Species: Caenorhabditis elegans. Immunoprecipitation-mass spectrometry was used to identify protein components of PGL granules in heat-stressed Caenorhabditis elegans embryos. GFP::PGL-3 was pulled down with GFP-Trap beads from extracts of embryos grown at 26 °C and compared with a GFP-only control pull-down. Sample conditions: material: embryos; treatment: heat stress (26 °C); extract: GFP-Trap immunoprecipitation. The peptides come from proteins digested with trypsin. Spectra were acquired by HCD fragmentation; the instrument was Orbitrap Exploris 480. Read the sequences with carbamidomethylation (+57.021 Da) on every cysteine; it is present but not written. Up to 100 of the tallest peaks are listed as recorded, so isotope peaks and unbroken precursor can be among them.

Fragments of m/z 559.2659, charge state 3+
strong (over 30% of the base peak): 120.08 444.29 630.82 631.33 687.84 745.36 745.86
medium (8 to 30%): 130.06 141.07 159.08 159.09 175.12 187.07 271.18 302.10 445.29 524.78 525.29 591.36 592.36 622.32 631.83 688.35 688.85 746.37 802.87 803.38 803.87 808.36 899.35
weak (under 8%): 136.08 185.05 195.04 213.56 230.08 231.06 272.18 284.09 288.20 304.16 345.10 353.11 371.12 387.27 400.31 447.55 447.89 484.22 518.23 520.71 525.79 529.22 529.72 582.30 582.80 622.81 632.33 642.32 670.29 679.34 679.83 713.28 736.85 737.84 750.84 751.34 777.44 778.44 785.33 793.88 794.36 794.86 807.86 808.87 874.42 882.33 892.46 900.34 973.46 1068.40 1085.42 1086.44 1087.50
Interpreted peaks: 175.12 (y1), 288.20 (y2), 387.27 (y3), 444.29 (y4), 591.36 (y5), 777.44 (y6), 892.46 (y7), 524.78 (y8^2), 582.30 (y9^2), 630.82 (y10^2), 687.84 (y11^2), 745.36 (y12^2), 802.87 (y13^2), 187.07 (b2), 302.10 (b3), 899.35 (b8), 1085.42 (b9), 751.34 (b13^2), 271.18 (y2-17), 622.32 (y10-17^2), 679.34 (y11-17^2), 736.85 (y12-17^2), 794.36 (y13-17^2), 284.09 (b3-18), 882.33 (b8-17), 1068.40 (b9-17), 159.08 (a2), 230.08 (internal-DN), 231.06 (internal-DD), 304.16 (internal-FGV), 345.10 (internal-DDN), 670.29 (internal-PDRDW), 120.08 (imm. F), 159.09 (imm. W), 272.18 (y2-17 iso1), 445.29 (y4 iso1), 525.29 (y8^2 iso1), 525.79 (y8^2 iso2), 582.80 (y9^2 iso1), 592.36 (y5 iso1), 622.81 (y10-17^2 iso1), 631.33 (y10^2 iso1), 631.83 (y10^2 iso2), 632.33 (y10^2 iso3), 688.35 (y11^2 iso1), 688.85 (y11^2 iso2), 745.86 (y12^2 iso1), 746.37 (y12^2 iso2), 778.44 (y6 iso1), 794.86 (y13-17^2 iso1), 803.38 (y13^2 iso1), 803.87 (y13^2 iso2), 900.34 (b8 iso1)
Candidate sequences: {"ADDNPDRDWFGVIR": "99%"}
Modified residues: none
Precursor mass error: +0.5 ppm
Bonds covered: 13 of 13
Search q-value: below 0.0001
Protein: Condensin complex subunit 1 (dpy-28, Q9U2M1)